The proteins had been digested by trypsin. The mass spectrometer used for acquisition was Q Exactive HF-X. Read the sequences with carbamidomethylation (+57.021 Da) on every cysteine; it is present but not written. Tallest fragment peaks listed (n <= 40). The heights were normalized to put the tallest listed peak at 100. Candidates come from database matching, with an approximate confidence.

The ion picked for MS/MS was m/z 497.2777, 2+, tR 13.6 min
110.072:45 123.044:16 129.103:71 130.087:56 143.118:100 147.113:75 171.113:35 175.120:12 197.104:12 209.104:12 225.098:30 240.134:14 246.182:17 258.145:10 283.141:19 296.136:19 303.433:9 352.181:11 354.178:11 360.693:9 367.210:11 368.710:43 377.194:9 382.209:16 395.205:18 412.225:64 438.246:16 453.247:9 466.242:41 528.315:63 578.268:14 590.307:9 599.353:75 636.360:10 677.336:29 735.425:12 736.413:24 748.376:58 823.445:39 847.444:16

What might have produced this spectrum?
GISHAPNAVK
Reliability: 0.99
Could also be: -

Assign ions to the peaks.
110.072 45 immonium H
123.044 16 ?
129.103 71 y1-H2O
130.087 56 y1-NH3
143.118 100 a2
147.113 75 y1
171.113 35 b2
175.120 12 ?
197.104 12 int SH-CO
209.104 12 int HA
225.098 30 int SH
240.134 14 b3-H2O
246.182 17 y2
258.145 10 b3
283.141 19 int APN
296.136 19 int SHA
303.433 9 ?
352.181 11 ?
354.178 11 int APNA
360.693 9 ?
367.210 11 a4
368.710 43 y7²⁺
377.194 9 b4-H2O
382.209 16 int PNAV
395.205 18 b4
412.225 64 y8²⁺
438.246 16 a5
453.247 9 ?
466.242 41 b5
528.315 63 y5
578.268 14 ?
590.307 9 ?
599.353 75 y6
636.360 10 ?
677.336 29 b7
735.425 12 ?
736.413 24 y7
748.376 58 b8
823.445 39 y8
847.444 16 b9